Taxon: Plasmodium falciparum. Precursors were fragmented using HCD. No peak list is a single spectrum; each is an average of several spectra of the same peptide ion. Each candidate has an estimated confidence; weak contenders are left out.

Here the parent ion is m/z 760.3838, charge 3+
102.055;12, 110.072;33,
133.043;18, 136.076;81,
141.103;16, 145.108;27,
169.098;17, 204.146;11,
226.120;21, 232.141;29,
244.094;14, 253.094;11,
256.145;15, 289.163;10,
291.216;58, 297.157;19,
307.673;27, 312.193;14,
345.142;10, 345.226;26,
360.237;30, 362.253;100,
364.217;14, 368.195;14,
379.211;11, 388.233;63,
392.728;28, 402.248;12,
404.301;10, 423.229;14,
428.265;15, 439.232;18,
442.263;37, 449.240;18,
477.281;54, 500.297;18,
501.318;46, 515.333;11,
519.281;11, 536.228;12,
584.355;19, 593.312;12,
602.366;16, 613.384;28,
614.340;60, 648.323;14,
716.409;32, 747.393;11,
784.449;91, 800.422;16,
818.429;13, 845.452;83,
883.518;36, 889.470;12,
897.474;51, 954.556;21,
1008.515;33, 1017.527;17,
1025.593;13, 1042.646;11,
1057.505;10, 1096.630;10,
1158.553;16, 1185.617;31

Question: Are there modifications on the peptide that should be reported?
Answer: Yes, this peptide carries an iTRAQ 4-plex tag on the N-terminus, carbamidomethylation on C11 and an iTRAQ 4-plex tag on K17.

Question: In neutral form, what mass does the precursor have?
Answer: Evaluating 3 × (m/z − 1.00728) gives 2278.130 Da.

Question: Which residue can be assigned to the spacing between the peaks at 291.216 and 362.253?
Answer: Gap: 71.037 | Match: alanine (A) | Residue mass: 71.037

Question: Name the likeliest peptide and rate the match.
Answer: (itraq4)-SGVLTNEYITC(cam)PWHDAK(itraq4) (confidence 99%)

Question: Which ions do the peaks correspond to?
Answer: 291.216 y1; 362.253 y2; 477.281 y3; 614.340 y4; 307.673 y4 2+; 800.422 y5; 897.474 y6; 449.240 y6 2+; 1057.505 y7; 1158.553 y8; 232.141 b1; 289.163 b2; 388.233 b3; 501.318 b4; 602.366 b5; 716.409 b6; 845.452 b7; 1008.515 b8; 345.226 y2-NH3; 584.355 b5-H2O; 204.146 a1; 360.237 a3; 244.094 int(NE); 253.094 int(HD); 345.142 int(TNE); 536.228 int(PWHD); 102.055 E immonium; 110.072 H immonium; 133.043 C(cam) immonium; 136.076 Y immonium; 145.108 intact tag